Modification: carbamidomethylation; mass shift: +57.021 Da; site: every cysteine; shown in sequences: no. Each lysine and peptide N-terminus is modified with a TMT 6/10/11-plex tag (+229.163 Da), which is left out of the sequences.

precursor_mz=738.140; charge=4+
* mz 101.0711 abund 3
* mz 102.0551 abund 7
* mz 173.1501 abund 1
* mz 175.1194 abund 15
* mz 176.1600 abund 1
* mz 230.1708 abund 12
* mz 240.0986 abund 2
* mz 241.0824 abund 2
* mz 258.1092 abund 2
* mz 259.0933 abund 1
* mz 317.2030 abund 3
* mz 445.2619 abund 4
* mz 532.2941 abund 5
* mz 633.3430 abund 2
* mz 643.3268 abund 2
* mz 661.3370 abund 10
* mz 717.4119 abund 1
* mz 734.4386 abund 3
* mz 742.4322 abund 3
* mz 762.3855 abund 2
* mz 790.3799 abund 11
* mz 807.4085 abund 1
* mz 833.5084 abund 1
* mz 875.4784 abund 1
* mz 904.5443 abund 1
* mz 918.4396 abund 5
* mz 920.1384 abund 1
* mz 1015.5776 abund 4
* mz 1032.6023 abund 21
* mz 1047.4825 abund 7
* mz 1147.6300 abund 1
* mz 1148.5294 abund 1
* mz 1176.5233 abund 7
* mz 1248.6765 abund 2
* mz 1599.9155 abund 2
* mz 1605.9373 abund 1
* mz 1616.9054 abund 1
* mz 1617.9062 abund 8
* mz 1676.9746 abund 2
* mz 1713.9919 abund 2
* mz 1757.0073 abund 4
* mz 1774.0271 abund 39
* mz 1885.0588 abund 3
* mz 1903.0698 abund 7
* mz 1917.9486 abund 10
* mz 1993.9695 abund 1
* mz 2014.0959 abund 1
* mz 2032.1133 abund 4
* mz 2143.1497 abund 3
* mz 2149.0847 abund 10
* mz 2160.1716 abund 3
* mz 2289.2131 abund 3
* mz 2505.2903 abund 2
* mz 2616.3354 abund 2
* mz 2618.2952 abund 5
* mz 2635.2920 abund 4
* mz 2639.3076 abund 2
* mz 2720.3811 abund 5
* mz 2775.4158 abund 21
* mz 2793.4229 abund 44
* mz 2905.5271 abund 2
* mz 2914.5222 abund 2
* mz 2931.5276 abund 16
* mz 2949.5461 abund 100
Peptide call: SQSEEQEEPAKTDQAVSKDR
How sure: secure, 99%
Alternatives: none in contention
PTMs: only the fixed ones | Formula: C114[13C]12H208N31[15N]3O46 | Share of listed intensity explained: 76% | Bonds covered: 17 of 19 | Protein: Calcium-independent phospholipase A2-gamma (PNPLA8, Q9NP80) | Protein's organism: Homo sapiens | Neutral mass: 2948.531 Da | Stretches of unproven order: S17-D19
Peak assignments: immonium Q 101.0711, immonium E 102.0551, y(1) 175.1194, whole tag 230.1708, internal EQ-H2O 240.0986, internal EE-H2O 241.0824, internal EQ 258.1092, internal EE 259.0933, b(1) 317.2030, b(2) 445.2619, b(3) 532.2941, a(4) 633.3430, b(4)-H2O 643.3268, b(4) 661.3370, y(4)-NH3 717.4119, y(4) 734.4386, internal PAKTD 742.4322, a(5) 762.3855, b(5) 790.3799, y(5) 833.5084, y(6) 904.5443, b(6) 918.4396, y(7)-NH3 1015.5776, y(7) 1032.6023, b(7) 1047.4825, y(8) 1147.6300, a(8) 1148.5294, b(8) 1176.5233, y(9) 1248.6765, y(10) 1605.9373, y(11) 1676.9746, y(12)-NH3 1757.0073, y(12) 1774.0271, y(13)-H2O 1885.0588, y(13) 1903.0698, b(13) 1917.9486, y(14)-H2O 2014.0959, y(14) 2032.1133, y(15)-NH3 2143.1497, y(15) 2160.1716, y(16) 2289.2131, y(18) 2505.2903, y(19)-NH3 2616.3354, b(19) 2775.4158, parent 2949.5461

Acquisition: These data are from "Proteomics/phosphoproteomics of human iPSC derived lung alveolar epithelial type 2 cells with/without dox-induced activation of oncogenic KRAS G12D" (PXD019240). Taxon: Homo sapiens. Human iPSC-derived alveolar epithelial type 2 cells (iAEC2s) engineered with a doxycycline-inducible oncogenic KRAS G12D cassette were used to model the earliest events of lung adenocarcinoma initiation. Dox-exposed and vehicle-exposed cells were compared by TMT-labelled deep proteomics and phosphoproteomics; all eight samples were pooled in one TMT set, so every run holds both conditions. Digestion: trypsin. Spectra from Q Exactive HF-X. Peaks come from MaxQuant's processed lists, in which most multiply charged fragments are given as 1+.